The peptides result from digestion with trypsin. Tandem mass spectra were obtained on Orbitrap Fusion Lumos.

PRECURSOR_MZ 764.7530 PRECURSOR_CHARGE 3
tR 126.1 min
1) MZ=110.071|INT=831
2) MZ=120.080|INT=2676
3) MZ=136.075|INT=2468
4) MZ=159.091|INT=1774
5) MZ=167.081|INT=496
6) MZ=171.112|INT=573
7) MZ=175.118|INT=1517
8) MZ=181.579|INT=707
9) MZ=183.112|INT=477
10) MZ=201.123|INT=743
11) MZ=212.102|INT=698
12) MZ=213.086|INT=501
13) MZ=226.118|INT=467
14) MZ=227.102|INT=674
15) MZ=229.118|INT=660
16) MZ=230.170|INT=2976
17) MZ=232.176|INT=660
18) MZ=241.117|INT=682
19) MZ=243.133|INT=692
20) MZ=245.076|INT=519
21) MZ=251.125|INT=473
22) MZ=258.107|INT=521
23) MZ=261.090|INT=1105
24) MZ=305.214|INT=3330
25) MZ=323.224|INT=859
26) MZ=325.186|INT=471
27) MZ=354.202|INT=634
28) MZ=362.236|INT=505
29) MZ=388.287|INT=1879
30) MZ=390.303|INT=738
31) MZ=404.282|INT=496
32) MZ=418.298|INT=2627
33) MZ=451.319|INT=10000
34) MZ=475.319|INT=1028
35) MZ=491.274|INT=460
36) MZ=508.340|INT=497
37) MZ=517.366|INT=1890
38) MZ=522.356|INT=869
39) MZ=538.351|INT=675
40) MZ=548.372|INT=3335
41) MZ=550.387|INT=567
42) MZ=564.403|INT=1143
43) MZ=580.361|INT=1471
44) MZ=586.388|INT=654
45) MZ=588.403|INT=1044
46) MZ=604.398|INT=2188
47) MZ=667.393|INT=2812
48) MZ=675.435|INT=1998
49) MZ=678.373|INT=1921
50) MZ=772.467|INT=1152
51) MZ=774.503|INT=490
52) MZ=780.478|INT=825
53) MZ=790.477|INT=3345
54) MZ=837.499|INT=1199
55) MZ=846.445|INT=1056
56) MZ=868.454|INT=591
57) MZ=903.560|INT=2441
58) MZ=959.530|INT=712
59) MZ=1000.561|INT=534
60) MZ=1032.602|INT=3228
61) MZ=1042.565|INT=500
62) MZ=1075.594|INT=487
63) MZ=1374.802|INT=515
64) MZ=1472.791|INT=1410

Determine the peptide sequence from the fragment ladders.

Neutral mass 2291.237 Da (precursor m/z 764.7530, 3+).

Series: y; read from: C-terminus; start: water plus a proton (19.018):
y1 451.319: +432.301 = K(+304.21)
y2 580.361: +129.042 = E
y3 667.393: +87.032 = S
y4 780.478: +113.085 = L/I
y5 837.499: +57.021 = G
y6 1000.561: +163.062 = Y
Remaining mass between the last y ion and MH+: 1291.68 = an unresolved gap

Reading the b ions from the N-terminus, with a proton (1.007) as the start:
b1 418.298: +417.291 = L/I with the terminal +304.21
b2 517.366: +99.068 = V
b3 604.398: +87.032 = S
b4 790.477: +186.079 = W
b5 903.560: +113.083 = L/I
b6 1032.602: +129.042 = E

Across the two ladders, b 1032.602 to the complement of y 1000.561: 260.09 = possibly E + M (order not shown)

From these steps alone: (+304.21)-LVSWLE<gap 260.09>YGLSEK(+304.21). Mass does not tell L from I, so L stands for either.

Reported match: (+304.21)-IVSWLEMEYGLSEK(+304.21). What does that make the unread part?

ME weighs 260.083, for the gap of 260.09.
The whole peptide comes to 2291.237 Da, against 2291.237 measured.

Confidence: 99%
Labelled peaks: y1 451.32 | b4 790.48 | cleaved tag 305.21 | b6 1032.60 | y3 667.39 | b1 418.30 | immonium Y 136.08 | b5 903.56 | b3 604.40 | b2 517.37 | immonium W 159.09 | y2 580.36 | y5 837.50 | b4-H2O 772.47 | internal EM 261.09 | y4 780.48 | internal LS 201.12 | a1 390.30 | internal LE 243.13 | b3-H2O 586.39 | internal GL 171.11 | y6 1000.56 | internal LS-H2O 183.11